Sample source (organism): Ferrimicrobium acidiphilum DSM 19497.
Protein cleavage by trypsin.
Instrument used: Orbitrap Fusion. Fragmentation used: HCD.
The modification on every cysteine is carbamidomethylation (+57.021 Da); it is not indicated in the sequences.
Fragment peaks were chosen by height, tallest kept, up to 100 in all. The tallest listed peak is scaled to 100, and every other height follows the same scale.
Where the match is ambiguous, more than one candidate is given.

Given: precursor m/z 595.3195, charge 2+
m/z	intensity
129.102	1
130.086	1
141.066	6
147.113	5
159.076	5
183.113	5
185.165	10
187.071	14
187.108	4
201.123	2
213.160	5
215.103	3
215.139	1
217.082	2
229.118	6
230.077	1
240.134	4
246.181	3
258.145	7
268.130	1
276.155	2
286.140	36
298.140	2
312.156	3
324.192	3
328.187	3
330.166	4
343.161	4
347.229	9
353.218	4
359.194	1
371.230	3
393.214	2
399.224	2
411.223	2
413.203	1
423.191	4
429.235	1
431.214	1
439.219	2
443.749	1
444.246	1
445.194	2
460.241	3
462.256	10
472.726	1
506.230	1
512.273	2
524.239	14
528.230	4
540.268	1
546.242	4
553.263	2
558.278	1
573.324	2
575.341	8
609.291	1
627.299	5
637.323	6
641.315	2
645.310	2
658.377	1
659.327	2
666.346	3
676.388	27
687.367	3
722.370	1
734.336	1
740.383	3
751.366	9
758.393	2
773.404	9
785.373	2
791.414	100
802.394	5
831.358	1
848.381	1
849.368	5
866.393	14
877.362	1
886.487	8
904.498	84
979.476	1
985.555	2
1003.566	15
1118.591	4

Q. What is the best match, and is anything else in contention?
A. ADVLDTLDTVK
Estimated probability: 0.99

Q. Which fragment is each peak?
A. 129.102 [y1-H2O]; 130.086 [y1-NH3]; 147.113 [y1]; 159.076 [a2]; 183.113 [int(TV-H2O)]; 185.165 [int(VL-CO)]; 187.071 [b2]; 187.108 [int(DV-CO)]; 201.123 [int(TV)]; 213.160 [int(VL)]; 215.103 [int(DV)]; 215.139 [int(TL)]; 217.082 [int(DT)]; 229.118 [int(LD)]; 246.181 [y2]; 258.145 [a3]; 268.130 [b3-H2O]; 286.140 [b3]; 312.156 [int(LDT-H2O)]; 328.187 [int(DVL)]; 330.166 [int(LDT)]; 347.229 [y3]; 371.230 [a4]; 399.224 [b4]; 429.235 [int(VLDT)]; 431.214 [int(TLDT)]; 443.749 [y8-H2O++]; 444.246 [y4-H2O]; 445.194 [int(DTLD)]; 462.256 [y4]; 575.341 [y5]; 658.377 [y6-H2O]; 676.388 [y6]; 773.404 [y7-H2O]; 791.414 [y7]; 886.487 [y8-H2O]; 904.498 [y8]; 985.555 [y9-H2O]; 1003.566 [y9]; 1118.591 [y10]

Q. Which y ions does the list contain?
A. y1, y2, y3, y4, y5, y6, y7, y8, y9 and y10.

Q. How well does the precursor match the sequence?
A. The theoretical m/z is 595.3192, which gives an error of +0.6 ppm.

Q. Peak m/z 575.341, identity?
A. Ion y5 is the peak at m/z 575.341: the last 5 residues (LDTVK), charge 1+.